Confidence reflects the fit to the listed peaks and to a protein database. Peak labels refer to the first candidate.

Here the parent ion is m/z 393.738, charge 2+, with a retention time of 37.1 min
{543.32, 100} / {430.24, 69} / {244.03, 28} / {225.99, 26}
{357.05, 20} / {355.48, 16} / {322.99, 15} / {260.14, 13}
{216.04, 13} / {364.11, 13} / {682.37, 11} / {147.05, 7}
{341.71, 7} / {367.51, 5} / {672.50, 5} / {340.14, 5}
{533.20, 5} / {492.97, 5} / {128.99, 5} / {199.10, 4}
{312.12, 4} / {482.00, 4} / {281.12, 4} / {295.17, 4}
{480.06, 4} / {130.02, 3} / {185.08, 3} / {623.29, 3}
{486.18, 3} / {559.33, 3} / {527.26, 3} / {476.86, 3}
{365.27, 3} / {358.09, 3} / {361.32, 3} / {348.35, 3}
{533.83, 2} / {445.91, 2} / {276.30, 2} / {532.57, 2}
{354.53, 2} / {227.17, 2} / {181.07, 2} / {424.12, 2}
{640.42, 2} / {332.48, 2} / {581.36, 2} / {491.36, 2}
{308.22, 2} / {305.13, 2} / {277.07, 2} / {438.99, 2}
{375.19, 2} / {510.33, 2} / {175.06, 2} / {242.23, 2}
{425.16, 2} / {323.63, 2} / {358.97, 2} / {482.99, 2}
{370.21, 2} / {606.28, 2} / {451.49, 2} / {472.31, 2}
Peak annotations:
- 147.05: y1
- 216.04: a2
- 225.99: b2-H2O
- 244.03: b2
- 260.14: y2
- 340.14: b3-NH3
- 357.05: b3
- 358.09: b3 13C
- 430.24: y4
- 527.26: b5
- 543.32: y5
- 623.29: b6-NH3
- 640.42: b6
Top candidate: NEIGILK (likely)

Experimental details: Species listed for the study: Mus musculus and Rattus norvegicus. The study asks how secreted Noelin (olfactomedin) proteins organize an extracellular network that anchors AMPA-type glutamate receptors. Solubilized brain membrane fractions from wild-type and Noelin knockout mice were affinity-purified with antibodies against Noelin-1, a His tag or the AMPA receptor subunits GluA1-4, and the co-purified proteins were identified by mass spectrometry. Recorded for this sample: method: Orbitrap Elite, nanoLC-MS/MS, CID top-10, positive; genotype: wild type; treatment: affinity purification with anti-GluA1-4 antibody mix. Peptides were produced with trypsin as the protease. Fragmented using CID. Fragment tolerance: 0.5 m/z.